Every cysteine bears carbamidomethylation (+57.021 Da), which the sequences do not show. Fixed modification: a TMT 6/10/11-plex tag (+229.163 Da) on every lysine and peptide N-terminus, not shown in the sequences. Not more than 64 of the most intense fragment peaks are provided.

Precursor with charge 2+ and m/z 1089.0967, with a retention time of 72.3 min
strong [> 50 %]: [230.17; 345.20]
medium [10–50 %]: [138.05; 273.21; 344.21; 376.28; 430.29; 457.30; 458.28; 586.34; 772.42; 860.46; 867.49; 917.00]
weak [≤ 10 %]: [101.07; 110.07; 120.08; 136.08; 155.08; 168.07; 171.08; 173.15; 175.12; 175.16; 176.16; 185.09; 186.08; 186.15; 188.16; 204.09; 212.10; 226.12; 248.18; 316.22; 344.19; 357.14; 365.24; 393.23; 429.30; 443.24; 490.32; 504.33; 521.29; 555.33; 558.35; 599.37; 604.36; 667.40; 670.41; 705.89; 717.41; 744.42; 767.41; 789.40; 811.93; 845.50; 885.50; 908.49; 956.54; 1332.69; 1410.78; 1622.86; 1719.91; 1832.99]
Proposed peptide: DLPPDTTLLDLQNNK with a sodium ion in place of a proton (+21.982 Da) (unlocalised) 90%
Source protein: Decorin (DCN, P07585) | Residues: 78-92
Ions assigned: 376.28 -> y1; 490.32 -> y2; 604.36 -> y3; 845.50 -> y5; 1410.78 -> y10; 705.89 -> y10^2+; 1622.86 -> y12; 811.93 -> y12^2+; 1719.91 -> y13; 860.46 -> y13^2+; 1832.99 -> y14; 917.00 -> y14^2+; 345.20 -> b1; 458.28 -> b2; 555.33 -> b3; 767.41 -> b5; 1332.69 -> b10; 908.49 -> y14-17^2+; 430.29 -> a2; 101.07 -> imm(Q); 230.17 -> tag ion

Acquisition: The sample was prepared from Homo sapiens. Experimental condition: run type: fraction series; material: corneal stroma tissue (surgical lenticule); clinical group: myopia; tmt channels: low myopia (3 pools) and high myopia (3 pools); fraction: fraction 8. Digestion of the proteins employed trypsin. The instrument was Q Exactive, and the fragmentation method was HCD.